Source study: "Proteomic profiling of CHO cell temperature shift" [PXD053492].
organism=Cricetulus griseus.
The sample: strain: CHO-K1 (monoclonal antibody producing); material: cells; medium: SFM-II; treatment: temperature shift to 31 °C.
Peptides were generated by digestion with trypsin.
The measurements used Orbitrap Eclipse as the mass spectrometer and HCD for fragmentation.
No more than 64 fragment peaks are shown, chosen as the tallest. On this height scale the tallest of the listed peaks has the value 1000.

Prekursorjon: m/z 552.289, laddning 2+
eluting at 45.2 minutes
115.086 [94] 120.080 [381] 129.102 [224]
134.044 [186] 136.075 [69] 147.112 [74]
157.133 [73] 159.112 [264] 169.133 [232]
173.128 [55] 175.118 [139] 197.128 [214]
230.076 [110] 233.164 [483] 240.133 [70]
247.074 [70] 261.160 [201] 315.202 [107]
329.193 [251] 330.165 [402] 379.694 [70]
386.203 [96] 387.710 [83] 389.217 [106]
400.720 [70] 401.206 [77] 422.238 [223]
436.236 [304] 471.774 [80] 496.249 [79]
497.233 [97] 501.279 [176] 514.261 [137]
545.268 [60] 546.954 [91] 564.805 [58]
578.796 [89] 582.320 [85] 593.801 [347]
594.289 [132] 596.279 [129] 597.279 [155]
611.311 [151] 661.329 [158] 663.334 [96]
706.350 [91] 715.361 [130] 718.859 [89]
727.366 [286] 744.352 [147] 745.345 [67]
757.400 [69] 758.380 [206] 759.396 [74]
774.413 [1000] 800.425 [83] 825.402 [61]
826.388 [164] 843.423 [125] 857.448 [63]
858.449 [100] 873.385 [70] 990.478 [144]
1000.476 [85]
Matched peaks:
774.41,b7
233.16,a2
330.17,y3
120.08,Imm-F
436.24,b8²⁺
261.16,b2
134.04,y1
826.39,y8-NH3
990.48,y9
715.36,y7
843.42,y8
389.22,b3
386.20,int KGEA
387.71,b7²⁺
401.21,y4
825.40,y8-H2O
Candidates:
1. IFQKGEAPVD (0.99)
Molecular formula: C50H78N12O16
Theoretical neutral mass: 1102.5659 Da
Backbone bonds with an ion: 7 of 9
Residues whose order the peaks leave open: K4-E6